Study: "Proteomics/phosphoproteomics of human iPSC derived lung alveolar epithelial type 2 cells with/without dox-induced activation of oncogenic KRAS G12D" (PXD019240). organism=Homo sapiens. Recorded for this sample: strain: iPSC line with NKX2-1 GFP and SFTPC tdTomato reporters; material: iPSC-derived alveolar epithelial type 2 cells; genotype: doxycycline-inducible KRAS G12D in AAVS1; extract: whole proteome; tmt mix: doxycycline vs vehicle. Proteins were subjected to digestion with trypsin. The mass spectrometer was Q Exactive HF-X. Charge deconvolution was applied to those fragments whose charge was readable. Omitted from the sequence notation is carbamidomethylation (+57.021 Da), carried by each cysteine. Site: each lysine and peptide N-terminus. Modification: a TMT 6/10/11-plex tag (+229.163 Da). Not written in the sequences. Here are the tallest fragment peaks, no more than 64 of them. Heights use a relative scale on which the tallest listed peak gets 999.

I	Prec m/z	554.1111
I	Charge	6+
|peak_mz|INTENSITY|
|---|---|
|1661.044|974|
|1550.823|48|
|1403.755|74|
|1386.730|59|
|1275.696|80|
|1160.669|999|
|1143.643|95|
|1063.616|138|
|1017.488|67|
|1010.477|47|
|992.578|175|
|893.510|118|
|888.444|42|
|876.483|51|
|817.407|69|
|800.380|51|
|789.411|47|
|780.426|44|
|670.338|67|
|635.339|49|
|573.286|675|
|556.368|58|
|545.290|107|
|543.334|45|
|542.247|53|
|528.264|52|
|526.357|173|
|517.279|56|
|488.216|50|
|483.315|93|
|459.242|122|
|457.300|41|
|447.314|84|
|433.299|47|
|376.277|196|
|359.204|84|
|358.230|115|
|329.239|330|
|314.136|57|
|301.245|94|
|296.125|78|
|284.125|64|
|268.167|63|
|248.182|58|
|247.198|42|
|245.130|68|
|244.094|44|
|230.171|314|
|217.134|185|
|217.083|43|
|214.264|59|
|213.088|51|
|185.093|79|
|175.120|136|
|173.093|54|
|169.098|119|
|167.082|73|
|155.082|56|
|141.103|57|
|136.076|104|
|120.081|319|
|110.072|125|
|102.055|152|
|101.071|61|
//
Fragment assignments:
mz,ion
175.12,y1
359.20,y3
780.43,y6
893.51,y7
992.58,y8
1063.62,y9
1160.67,y10
1275.70,y11
1403.76,y12
1550.82,y13
459.24,b3
573.29,b4
670.34,b5
817.41,b6
888.44,b7
1017.49,b8
635.34,y5-NH3
876.48,y7-NH3
1143.64,y10-NH3
1386.73,y12-NH3
800.38,b6-NH3
545.29,a4
789.41,a6
141.10,internal-PA-CO
167.08,internal-PS-H2O
169.10,internal-PA
185.09,internal-PS
213.09,internal-DP
217.08,internal-SE
217.13,internal-PF-CO
244.09,internal-QD
245.13,internal-PF
268.17,internal-PAV
284.13,internal-DPA
296.13,internal-EPS-H2O
314.14,internal-EPS
488.22,internal-PFQD
542.25,internal-PSELD
101.07,imm Q
102.06,imm E
110.07,imm H
120.08,imm F
230.17,cleaved tag
Call: DGGNPFAEPSELDNPFQDPAVIQHRPSR
Match confidence: 99%
Molecular formula: C142[13C]4H220N41[15N]O47; Share of listed intensity explained: 66%; Bond coverage: 16 of 27; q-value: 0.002; Species: Homo sapiens; Precursor neutral mass: 3318.623 Da; Order not fixed by the main ion series: D1-G3, P9-P15, Q23-R25, P26-S27